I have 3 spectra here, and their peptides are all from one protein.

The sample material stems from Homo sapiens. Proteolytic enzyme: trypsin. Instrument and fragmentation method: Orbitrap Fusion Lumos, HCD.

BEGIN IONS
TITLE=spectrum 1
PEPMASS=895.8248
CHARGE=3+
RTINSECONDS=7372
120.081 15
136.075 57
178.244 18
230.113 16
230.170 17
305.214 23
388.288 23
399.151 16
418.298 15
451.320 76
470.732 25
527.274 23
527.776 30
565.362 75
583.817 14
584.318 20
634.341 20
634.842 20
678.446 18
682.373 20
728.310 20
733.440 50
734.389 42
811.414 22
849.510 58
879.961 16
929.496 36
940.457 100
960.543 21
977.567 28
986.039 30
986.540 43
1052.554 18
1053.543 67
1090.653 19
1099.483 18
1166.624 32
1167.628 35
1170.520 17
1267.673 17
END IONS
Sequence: [+304.2071]-DVYEELLTQAEIQGNINK[+304.2071]
Estimated confidence: confident, 99%
Marked peaks: 136.075 -> Imm-Y | 230.113 -> int TQ | 305.214 -> whole tag | 451.320 -> y1 | 565.362 -> y2 | 678.446 -> y3 | 682.373 -> b3 | 811.414 -> b4 | 849.510 -> y5 | 940.457 -> b5 | 960.543 -> y6-NH3 | 977.567 -> y6 | 1053.543 -> b6 | 1090.653 -> y7 | 1166.624 -> b7 | 1167.628 -> b7 M+1 | 1267.673 -> b8

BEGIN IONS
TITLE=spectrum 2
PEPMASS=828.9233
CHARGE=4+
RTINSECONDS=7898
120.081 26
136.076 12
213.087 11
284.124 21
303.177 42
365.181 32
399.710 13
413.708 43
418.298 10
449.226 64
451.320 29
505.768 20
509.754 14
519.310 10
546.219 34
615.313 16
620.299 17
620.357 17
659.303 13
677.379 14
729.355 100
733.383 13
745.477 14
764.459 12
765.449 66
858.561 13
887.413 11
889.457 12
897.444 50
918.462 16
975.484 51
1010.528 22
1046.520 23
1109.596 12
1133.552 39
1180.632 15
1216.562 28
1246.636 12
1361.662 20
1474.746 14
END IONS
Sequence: [+304.2071]-YM[+15.9949]NPAIVAPDAFDIIDLSAGGQLTTDQR
Estimated confidence: confident, 99%
Marked peaks: 120.081 -> Imm-F | 136.076 -> Imm-Y | 213.087 -> int PD | 284.124 -> int APD | 303.177 -> y2 | 546.219 -> int PDAFD | 615.313 -> b2 | 620.299 -> y5 | 659.303 -> int PDAFDI | 729.355 -> b3 | 733.383 -> y6 | 897.444 -> b5 | 918.462 -> y8 | 975.484 -> y9 | 1010.528 -> b6 | 1046.520 -> y10 | 1109.596 -> b7 | 1133.552 -> y11 | 1180.632 -> b8 | 1246.636 -> y12 | 1361.662 -> y13 | 1474.746 -> y14

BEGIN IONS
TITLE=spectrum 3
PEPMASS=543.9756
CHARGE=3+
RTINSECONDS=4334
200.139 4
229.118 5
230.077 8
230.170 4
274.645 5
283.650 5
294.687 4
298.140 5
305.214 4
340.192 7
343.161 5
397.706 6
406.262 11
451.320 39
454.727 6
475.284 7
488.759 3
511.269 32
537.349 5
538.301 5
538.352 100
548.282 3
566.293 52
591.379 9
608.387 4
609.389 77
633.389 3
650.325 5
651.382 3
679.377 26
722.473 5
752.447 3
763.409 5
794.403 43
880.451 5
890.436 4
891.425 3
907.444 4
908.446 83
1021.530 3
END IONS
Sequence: [+304.2071]-TC[+57.0215]LDNLASK[+304.2071]
Estimated confidence: confident, 99%
Marked peaks: 229.118 -> int LD | 230.077 -> int DN | 305.214 -> whole tag | 343.161 -> int LDN | 406.262 -> b1 | 451.320 -> y1 | 538.301 -> prec-NH3+++ | 538.352 -> y2 | 548.282 -> b2-H2O | 566.293 -> b2 | 591.379 -> y3-H2O | 609.389 -> y3 | 651.382 -> a3 | 679.377 -> b3 | 722.473 -> y4 | 794.403 -> b4 | 880.451 -> a5 | 890.436 -> b5-H2O | 891.425 -> b5-NH3 | 908.446 -> b5 | 1021.530 -> b6

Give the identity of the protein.
Ras GTPase-activating-like protein IQGAP1 (IQGAP1, P46940).